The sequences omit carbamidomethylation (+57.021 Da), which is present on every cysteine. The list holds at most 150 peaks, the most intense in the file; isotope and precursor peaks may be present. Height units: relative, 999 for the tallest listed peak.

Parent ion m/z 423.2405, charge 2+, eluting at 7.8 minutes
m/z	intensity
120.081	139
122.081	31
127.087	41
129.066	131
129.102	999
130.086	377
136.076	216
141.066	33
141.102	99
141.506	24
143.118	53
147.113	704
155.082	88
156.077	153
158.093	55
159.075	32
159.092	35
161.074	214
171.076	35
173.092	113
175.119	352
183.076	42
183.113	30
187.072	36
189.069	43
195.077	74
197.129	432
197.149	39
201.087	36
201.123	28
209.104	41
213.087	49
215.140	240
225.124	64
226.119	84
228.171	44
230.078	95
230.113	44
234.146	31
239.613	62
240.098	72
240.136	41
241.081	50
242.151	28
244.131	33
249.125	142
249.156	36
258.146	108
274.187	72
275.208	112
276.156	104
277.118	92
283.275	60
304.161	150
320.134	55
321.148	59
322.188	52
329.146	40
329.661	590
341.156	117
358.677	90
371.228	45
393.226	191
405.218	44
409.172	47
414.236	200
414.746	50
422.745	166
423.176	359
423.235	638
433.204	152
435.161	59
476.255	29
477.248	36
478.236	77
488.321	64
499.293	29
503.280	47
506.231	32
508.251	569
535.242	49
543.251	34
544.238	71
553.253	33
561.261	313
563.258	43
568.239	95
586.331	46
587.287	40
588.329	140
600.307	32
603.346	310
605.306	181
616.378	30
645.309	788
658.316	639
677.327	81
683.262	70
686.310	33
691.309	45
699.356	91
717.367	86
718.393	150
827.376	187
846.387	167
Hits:
1) KEIQEAK (0.85)
Formula: C36H64N10O13
Theoretical neutral mass: 844.4654 Da
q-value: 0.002
Ion assignments:
- 129.102: y1-H2O
- 130.086: y1-NH3
- 147.113: y1
- 201.123: y2-NH3
- 240.136: b2-H2O
- 258.146: b2
- 371.228: b3
- 414.236: p-H2O^2
- 499.293: b4
- 588.329: y5
- 699.356: b6
- 717.367: y6

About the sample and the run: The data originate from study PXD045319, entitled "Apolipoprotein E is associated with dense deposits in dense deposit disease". The sample was taken from Homo sapiens. Conditions of this sample: material: laser-microdissected glomeruli (FFPE kidney biopsy). Cleavage enzyme: trypsin.